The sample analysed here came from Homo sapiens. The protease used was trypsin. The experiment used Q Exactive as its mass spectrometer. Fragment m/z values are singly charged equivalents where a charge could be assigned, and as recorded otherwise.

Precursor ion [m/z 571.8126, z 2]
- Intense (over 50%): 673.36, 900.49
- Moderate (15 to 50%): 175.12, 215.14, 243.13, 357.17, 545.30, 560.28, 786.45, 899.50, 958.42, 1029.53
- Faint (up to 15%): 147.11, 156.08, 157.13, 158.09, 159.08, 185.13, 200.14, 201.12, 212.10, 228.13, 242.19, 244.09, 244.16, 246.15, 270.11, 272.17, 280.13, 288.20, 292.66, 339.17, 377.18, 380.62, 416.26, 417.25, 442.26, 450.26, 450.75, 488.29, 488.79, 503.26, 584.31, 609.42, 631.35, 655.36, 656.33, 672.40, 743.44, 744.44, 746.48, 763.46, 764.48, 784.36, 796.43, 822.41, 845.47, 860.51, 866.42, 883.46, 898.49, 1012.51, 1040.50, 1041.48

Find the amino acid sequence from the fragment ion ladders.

The precursor appears at m/z 571.8126 with charge 2+; its neutral mass is 1141.611 Da.

y ions in order from the C-terminus, measured from water plus a proton (19.018):
y1 175.12: +156.10 = R
y2 288.20: +113.08 = L/I
y3 416.26: +128.06 = Q
y4 545.30: +129.04 = E
y5 673.36: +128.06 = Q
y6 786.45: +113.09 = L/I
y7 900.49: +114.04 = N
y8 1029.53: +129.04 = E
From the final y ion to the full peptide (MH+): 113.09 = L/I

b ions, from the N-terminus, starting at a proton (1.007):
b2 243.13: +242.12 = a gap consistent with E + L/I, or K + N
b3 357.17: +114.04 = N

IENLQEQLR matches; calculated mass 1141.609 Da. The ladders do not distinguish L from I.

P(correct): 99%
Fragment assignments:
158.09,y1-NH3
175.12,y1
200.14,internal-NL-CO
215.14,a2
228.13,internal-NL
243.13,b2
244.09,internal-EN
288.20,y2
339.17,b3-H2O
357.17,b3
416.26,y3
545.30,y4
655.36,y5-H2O
656.33,y5-NH3
673.36,y5
786.45,y6
883.46,y7-NH3
900.49,y7
1012.51,y8-NH3
1029.53,y8